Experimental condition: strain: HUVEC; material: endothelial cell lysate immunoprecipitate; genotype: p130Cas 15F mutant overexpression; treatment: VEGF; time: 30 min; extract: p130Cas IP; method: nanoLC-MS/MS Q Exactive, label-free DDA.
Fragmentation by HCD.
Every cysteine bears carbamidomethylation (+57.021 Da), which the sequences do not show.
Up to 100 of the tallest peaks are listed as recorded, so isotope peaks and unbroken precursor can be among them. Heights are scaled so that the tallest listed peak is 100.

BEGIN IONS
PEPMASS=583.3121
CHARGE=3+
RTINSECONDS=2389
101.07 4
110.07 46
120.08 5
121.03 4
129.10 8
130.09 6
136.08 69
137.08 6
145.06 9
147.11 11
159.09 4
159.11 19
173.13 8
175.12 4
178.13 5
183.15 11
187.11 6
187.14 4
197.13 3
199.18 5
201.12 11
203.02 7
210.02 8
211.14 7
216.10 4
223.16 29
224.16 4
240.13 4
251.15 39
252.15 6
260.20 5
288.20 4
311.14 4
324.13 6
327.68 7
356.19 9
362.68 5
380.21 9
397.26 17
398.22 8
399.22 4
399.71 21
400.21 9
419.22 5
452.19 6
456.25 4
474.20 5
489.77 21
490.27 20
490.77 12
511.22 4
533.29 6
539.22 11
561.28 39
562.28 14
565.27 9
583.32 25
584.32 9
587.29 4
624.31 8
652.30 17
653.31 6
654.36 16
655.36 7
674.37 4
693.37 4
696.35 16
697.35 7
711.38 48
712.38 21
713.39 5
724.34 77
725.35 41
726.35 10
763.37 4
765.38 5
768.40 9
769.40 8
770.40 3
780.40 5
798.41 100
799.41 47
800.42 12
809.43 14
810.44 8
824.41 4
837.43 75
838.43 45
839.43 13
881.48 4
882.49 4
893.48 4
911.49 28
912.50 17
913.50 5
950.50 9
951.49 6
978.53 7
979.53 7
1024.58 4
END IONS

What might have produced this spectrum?
HIFYYLLSGAGEHLK (prob. 0.99)

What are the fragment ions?
imm. H	110.07
imm. F	120.08
y1-H2O	129.10
y1-NH3	130.09
imm. Y	136.08
imm. Y M+1	137.08
SG internal	145.06
y1	147.11
LS-CO internal	173.13
LS internal	201.12
SGA internal	216.10
a2	223.16
a2 M+1	224.16
b2	251.15
b2 M+1	252.15
y2	260.20
FY internal	311.14
GEH internal	324.13
y6^2	327.68
y7^2	356.19
b5^2	362.68
b3-H2O	380.21
y3	397.26
b3	398.22
b3 M+1	399.22
y8^2	399.71
y8^2 M+1	400.21
b6^2	419.22
y9^2	456.25
FYY internal	474.20
a4	533.29
b4	561.28
b4 M+1	562.28
IFYY internal	587.29
y6	654.36
y6 M+1	655.36
y7-H2O	693.37
a5	696.35
a5 M+1	697.35
y7	711.38
y7 M+1	712.38
y7 M+2	713.39
b5	724.34
b5 M+1	725.35
b5 M+2	726.35
y8-H2O	780.40
y8	798.41
y8 M+1	799.41
y8 M+2	800.42
a6	809.43
a6 M+1	810.44
b6	837.43
b6 M+1	838.43
b6 M+2	839.43
y9-H2O	893.48
y9	911.49
y9 M+1	912.50
y9 M+2	913.50
y10	1024.58

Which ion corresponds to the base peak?
Peak m/z 798.41 -> y8: the last 8 residues (SGAGEHLK), charge 1+.